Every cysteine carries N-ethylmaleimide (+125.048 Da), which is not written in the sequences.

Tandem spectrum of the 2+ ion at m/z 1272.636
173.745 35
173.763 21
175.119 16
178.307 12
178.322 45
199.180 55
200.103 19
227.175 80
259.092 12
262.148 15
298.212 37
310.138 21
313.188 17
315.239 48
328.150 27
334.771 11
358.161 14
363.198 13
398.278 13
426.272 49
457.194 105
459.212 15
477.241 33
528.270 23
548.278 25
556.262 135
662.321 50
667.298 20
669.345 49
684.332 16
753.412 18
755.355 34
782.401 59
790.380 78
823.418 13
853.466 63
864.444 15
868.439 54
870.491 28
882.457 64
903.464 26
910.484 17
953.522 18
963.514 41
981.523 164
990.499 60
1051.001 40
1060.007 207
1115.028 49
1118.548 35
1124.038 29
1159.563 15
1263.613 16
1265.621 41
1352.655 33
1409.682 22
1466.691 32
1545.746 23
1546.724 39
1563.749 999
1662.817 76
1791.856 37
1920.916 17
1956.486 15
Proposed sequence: LLAQPTEEVPGGSFQSLQNANTSR (high)
Modifications: none | Chemical formula: C108H174N32O39 | Calculated monoisotopic mass: 2543.2616 Da | Share of listed intensity explained: 83% | Bonds covered: 21 of 23 | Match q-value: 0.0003
Peak identities: 175.119 -> y1 | 199.180 -> a2 | 200.103 -> int(AQ) | 227.175 -> b2 | 259.092 -> int(EE) | 262.148 -> y2 | 298.212 -> b3 | 310.138 -> int(PTE-H2O) | 313.188 -> int(LAQ) | 328.150 -> int(PTE) | 358.161 -> int(EEV) | 363.198 -> y3 | 398.278 -> a4 | 426.272 -> b4 | 457.194 -> int(PTEE) | 477.241 -> y4 | 548.278 -> y5 | 556.262 -> int(PTEEV) | 662.321 -> y6 | 753.412 -> b7 | 790.380 -> y7 | 864.444 -> b8-H2O | 882.457 -> b8 | 903.464 -> y8 | 963.514 -> b9-H2O | 981.523 -> b9 | 990.499 -> y9 | 1051.001 -> y20-H2O 2+ | 1060.007 -> y20 2+ | 1115.028 -> y21-H2O 2+ | 1118.548 -> y10 | 1124.038 -> y21 2+ | 1159.563 -> y22 2+ | 1265.621 -> y11 | 1352.655 -> y12 | 1409.682 -> y13 | 1466.691 -> y14 | 1545.746 -> y15-H2O | 1546.724 -> y15-NH3 | 1563.749 -> y15 | 1662.817 -> y16 | 1791.856 -> y17 | 1920.916 -> y18

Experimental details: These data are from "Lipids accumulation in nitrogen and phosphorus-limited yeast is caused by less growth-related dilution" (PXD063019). Species listed for the study: Yarrowia lipolytica and Rhodotorula toruloides. Sample conditions: strain: IFO0880; material: cells; method: label-free data-dependent acquisition, Orbitrap Fusion Lumos. The proteins underwent trypsin digestion. The method of fragmentation was HCD.